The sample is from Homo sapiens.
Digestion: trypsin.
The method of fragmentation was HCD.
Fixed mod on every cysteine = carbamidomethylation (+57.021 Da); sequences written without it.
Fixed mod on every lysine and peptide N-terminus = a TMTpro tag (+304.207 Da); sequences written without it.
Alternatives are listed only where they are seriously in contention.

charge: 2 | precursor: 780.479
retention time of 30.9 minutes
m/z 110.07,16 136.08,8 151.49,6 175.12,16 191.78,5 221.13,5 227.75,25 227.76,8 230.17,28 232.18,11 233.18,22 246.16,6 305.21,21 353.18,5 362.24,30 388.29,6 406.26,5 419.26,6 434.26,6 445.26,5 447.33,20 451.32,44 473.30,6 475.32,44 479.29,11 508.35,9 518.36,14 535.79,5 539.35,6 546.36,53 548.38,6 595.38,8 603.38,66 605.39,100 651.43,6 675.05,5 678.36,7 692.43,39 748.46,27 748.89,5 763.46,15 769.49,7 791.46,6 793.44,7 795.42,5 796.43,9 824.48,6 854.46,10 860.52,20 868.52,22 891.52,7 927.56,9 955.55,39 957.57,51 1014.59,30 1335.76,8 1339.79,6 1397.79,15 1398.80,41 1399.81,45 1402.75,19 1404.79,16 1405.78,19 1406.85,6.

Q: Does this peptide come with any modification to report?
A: No reportable modification.

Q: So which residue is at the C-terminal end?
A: Lysine, written K.

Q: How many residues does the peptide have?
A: The peptide is 11 residues long.

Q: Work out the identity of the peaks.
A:
y1 +K	451.32
y2 +G	508.35
y3 +P	605.39
y4 +S	692.43
y5 +A	763.46
y6 +P	860.52
y7 +P	957.57
y7^2	479.29
y8 +G	1014.59
b1 +G	362.24
b2 +L	475.32
b3 +A	546.36
b4 +G	603.38
b7 +PPA	868.52
b8 +S	955.55
a2	447.33
a3	518.36
a8	927.56
internal PPAS	353.18
cleaved tag	305.21

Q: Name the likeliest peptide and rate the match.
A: GLAGPPASPGK (0.90)